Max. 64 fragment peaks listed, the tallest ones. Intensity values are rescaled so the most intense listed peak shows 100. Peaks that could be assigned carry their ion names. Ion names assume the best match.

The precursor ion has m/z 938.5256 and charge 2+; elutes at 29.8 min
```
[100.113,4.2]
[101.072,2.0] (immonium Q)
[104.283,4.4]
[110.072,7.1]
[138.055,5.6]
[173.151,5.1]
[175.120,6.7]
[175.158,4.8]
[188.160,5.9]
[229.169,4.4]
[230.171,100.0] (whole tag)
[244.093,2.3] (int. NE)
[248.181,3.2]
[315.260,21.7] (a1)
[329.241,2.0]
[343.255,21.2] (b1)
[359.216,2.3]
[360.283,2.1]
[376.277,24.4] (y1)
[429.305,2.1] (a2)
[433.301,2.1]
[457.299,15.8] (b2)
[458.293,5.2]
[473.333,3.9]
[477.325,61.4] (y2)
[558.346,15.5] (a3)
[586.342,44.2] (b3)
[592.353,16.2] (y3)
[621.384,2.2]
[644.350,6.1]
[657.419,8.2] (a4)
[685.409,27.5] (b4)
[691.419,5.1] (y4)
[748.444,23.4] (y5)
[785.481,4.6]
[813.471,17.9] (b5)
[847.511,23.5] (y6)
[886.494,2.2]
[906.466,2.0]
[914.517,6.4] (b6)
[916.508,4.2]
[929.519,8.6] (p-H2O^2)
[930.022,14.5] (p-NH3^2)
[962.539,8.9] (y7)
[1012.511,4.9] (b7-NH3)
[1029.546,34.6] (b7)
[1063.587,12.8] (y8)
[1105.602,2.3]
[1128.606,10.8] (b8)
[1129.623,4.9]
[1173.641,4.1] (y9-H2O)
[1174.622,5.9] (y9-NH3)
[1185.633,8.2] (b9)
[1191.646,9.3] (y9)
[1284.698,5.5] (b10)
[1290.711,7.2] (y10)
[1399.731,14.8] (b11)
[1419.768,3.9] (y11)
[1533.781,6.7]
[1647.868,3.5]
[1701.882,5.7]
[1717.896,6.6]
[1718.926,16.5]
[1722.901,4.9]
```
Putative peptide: [TMT6plex]-INEVQTDVGVDTK[TMT6plex]
Match confidence: high
PTMs: a TMT 6/10/11-plex tag on the N-terminus and a TMT 6/10/11-plex tag on K13
Molecular formula: C75[13C]8H140N18[15N]2O28
Monoisotopic mass: 1875.0355 Da
Mass error: +0.6 ppm
Backbone bonds with an ion: 12 of 12
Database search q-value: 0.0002
Protein match: Twinfilin-1 (TWF1, Q12792)
Neutral mass: 1875.037 Da
Residues whose order the peaks leave open: none

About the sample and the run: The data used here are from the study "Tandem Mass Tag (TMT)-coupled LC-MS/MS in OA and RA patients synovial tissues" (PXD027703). Origin (species): Homo sapiens. Synovial tissue lysed in SDT buffer (SDS, Tris, DTT), trypsin digestion, TMT labelling, high pH reversed-phase fractionation into fractions, LC-MS/MS on Q Exactive. Peptides were produced with trypsin as the protease. Precursors were fragmented using HCD; instrument: Q Exactive.